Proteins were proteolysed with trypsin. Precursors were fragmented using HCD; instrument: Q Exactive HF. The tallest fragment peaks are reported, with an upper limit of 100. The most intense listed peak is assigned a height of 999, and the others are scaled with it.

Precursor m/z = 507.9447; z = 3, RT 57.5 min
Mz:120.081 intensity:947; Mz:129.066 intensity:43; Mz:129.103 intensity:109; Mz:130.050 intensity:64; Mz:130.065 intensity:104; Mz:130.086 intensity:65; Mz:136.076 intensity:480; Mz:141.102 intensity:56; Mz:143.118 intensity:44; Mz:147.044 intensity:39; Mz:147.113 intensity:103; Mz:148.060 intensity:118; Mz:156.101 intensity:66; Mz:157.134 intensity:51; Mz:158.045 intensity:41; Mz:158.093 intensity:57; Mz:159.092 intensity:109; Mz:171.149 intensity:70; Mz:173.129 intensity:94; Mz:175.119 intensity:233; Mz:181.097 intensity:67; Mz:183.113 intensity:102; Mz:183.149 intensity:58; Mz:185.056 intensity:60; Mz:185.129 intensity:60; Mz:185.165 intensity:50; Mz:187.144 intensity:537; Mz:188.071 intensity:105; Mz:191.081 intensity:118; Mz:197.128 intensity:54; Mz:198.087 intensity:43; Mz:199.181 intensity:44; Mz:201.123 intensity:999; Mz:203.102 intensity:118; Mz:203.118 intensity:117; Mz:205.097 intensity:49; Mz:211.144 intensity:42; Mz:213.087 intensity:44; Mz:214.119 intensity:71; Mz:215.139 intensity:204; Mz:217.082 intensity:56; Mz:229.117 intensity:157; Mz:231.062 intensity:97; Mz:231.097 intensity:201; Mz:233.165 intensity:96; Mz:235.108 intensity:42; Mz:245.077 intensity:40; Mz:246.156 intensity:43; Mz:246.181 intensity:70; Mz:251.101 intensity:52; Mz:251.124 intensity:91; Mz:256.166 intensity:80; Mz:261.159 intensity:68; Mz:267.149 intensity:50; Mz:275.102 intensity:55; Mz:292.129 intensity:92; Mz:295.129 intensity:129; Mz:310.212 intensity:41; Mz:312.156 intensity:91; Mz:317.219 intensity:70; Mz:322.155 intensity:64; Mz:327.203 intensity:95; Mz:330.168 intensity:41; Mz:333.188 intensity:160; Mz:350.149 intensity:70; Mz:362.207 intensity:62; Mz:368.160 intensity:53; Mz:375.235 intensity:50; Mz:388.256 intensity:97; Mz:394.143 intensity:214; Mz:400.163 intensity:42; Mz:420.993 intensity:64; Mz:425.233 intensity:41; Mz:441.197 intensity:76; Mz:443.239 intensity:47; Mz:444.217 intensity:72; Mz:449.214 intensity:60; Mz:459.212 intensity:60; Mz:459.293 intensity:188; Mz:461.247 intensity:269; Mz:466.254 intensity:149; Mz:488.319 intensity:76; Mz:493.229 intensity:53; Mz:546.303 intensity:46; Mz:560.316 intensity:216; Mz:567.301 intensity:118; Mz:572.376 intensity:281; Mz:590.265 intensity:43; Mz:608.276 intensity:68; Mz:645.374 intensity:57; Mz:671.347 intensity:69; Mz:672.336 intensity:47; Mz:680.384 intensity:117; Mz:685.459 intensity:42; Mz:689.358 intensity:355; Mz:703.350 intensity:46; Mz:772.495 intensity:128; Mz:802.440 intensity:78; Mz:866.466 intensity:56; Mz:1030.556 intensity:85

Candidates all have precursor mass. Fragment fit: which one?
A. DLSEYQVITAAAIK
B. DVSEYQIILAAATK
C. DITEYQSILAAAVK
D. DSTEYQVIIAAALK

Candidate C: DITEYQSILAAAVK.

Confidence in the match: confident, 99%
Fragment annotation: 201.123 a2, 136.076 immonium Y, 572.376 y6, 459.293 y5, 229.117 b2, 772.495 y8, 129.103 y1-H2O, 147.113 y1, 388.256 y4, 327.203 LAAA internal, 312.156 b3-H2O, 256.166 LAA internal, 441.197 b4-H2O, 214.119 AAA internal, 317.219 y3, 246.181 y2, 130.086 y1-NH3, 459.212 b4, 685.459 y7, 330.168 b3